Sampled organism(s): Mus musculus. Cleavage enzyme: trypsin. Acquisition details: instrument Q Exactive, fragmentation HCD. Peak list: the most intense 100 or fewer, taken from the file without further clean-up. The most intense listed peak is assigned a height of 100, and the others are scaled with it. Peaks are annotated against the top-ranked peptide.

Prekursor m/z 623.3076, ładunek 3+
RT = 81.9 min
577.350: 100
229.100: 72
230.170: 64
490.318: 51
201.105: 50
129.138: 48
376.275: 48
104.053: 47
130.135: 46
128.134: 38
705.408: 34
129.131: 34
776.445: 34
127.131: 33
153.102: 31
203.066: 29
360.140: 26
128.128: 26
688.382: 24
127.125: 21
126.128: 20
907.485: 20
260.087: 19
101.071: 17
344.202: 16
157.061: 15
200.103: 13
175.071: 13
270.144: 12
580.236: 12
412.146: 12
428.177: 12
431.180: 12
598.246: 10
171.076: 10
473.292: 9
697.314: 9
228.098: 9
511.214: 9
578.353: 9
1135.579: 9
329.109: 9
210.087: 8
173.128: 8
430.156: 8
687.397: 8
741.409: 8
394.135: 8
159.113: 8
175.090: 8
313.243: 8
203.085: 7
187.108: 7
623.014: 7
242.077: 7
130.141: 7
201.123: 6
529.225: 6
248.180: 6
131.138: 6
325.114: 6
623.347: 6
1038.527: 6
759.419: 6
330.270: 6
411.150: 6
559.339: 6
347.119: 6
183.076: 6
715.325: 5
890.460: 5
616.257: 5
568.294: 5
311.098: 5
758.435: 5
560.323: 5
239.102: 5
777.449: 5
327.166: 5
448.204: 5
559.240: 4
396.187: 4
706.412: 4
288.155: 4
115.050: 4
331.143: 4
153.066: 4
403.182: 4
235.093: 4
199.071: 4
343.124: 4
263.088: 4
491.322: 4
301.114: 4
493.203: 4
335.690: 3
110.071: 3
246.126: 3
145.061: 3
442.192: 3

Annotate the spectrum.
376.275 [y1 +K[TMT6plex]] | 490.318 [y2 +N] | 577.350 [y3 +S] | 705.408 [y4 +Q] | 776.445 [y5 +A] | 907.485 [y6 +M] | 1038.527 [y7 +M] | 1135.579 [y8 +P] | 568.294 [y8++] | 203.066 [b2 +SD] | 260.087 [b3 +G] | 347.119 [b4 +S] | 473.292 [y2-NH3] | 559.339 [y3-H2O] | 560.323 [y3-NH3] | 687.397 [y4-H2O] | 688.382 [y4-NH3] | 344.202 [y4-H2O++] | 758.435 [y5-H2O] | 759.419 [y5-NH3] | 890.460 [y6-NH3] | 242.077 [b3-H2O] | 329.109 [b4-H2O] | 430.156 [b5-H2O] | 529.225 [b6-H2O] | 616.257 [b7-H2O] | 715.325 [b8-H2O] | 175.071 [a2] | 145.061 [int GS] | 159.113 [int VS-CO] | 173.128 [int TV-CO] | 175.090 [int MA-CO] | 187.108 [int VS] | 200.103 [int AQ] | 201.105 [int PM-CO] | 201.123 [int TV] | 203.085 [int MA] | 229.100 [int PM] | 235.093 [int MM-CO] | 263.088 [int MM] | 270.144 [int STV-H2O] | 288.155 [int STV] | 331.143 [int MAQ] | 360.140 [int PMM] | 431.180 [int PMMA] | 559.240 [int PMMAQ] | 101.071 [immonium Q] | 104.053 [immonium M] | 230.170 [tag ion] | 126.128 [tag reporter] | 127.125 [tag reporter] | 127.131 [tag reporter] | 128.128 [tag reporter] | 128.134 [tag reporter] | 129.131 [tag reporter] | 129.138 [tag reporter] | 130.135 [tag reporter] | 130.141 [tag reporter] | 131.138 [tag reporter] | 491.322 [y2 iso1] | 578.353 [y3 iso1] | 706.412 [y4 iso1] | 777.449 [y5 iso1]

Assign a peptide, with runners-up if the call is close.
SDGSTVSVPMMAQSNK[TMT6plex]
Assignment confidence: secure, 99%